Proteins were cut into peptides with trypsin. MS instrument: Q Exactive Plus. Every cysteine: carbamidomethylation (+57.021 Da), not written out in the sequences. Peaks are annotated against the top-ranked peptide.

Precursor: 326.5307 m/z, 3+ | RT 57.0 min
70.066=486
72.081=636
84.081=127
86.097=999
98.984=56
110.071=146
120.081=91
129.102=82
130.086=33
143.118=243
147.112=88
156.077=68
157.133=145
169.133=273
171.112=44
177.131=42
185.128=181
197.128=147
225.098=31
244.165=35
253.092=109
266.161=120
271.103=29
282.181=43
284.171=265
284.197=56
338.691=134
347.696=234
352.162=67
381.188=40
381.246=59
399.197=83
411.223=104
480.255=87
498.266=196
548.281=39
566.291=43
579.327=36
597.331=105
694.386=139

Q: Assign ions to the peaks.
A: Imm-P 70.066; Imm-V 72.081; Imm-K-NH3 84.081; Imm-L/I 86.097; Imm-H 110.071; y1-H2O 129.102; y1-NH3 130.086; internal-AV-CO 143.118; y1 147.112; a2 157.133; internal-VP-CO 169.133; internal-AV 171.112; b2 185.128; internal-VP 197.128; internal-DH-CO 225.098; internal-DH 253.092; y2-H2O 266.161; y2 284.171; b3 284.197; y6-H2O^2 338.691; y6^2 347.696; internal-VDH 352.162; y3-H2O 381.188; b4 381.246; y3 399.197; internal-PVVD 411.223; y4-H2O 480.255; y4 498.266; internal-PVVDH 548.281; y5-H2O 579.327; y5 597.331; y6 694.386

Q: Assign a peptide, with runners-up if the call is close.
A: LAVPVVDHK
ID confidence: secure, 99%

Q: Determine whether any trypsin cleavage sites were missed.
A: No missed cleavages.

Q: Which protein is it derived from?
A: Tripartite motif-containing protein 3 (Trim3, Q9R1R2), residues 374 to 382.